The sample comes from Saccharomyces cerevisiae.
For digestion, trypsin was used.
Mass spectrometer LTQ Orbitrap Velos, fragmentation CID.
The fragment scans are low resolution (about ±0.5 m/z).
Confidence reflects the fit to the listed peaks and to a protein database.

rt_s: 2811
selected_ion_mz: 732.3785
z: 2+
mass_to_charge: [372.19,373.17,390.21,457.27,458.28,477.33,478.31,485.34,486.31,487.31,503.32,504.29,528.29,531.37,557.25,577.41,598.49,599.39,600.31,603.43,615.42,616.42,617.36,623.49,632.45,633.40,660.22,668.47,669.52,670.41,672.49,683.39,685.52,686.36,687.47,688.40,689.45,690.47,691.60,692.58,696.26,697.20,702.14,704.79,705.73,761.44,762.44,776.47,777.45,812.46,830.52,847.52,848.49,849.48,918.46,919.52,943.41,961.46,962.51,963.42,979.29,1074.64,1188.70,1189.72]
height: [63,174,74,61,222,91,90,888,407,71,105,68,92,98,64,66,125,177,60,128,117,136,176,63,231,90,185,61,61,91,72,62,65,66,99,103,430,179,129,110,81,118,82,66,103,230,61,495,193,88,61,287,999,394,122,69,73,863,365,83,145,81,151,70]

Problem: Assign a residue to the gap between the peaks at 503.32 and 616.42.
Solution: For a gap of 113.10, the match is leucine or isoleucine (L/I), with residue mass 113.08.

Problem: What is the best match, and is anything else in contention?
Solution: QFNIISTEQVER - confident, 99%

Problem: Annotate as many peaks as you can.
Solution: b3-H2O 372.19, b3-NH3 373.17, b3 390.21, b4-H2O 485.34, b4 503.32, y4 531.37, b5-H2O 598.49, b5-NH3 599.39, b5-NH3 isotope 600.31, b5 616.42, y11^2+ 668.47, b6-H2O 685.52, b6-NH3 686.36, y6 761.44, y6 isotope 762.44, y7-H2O 830.52, y7 848.49, y7 isotope 849.48, y8 961.46, y8 isotope 962.51, y9 1074.64, y10 1188.70, y10 isotope 1189.72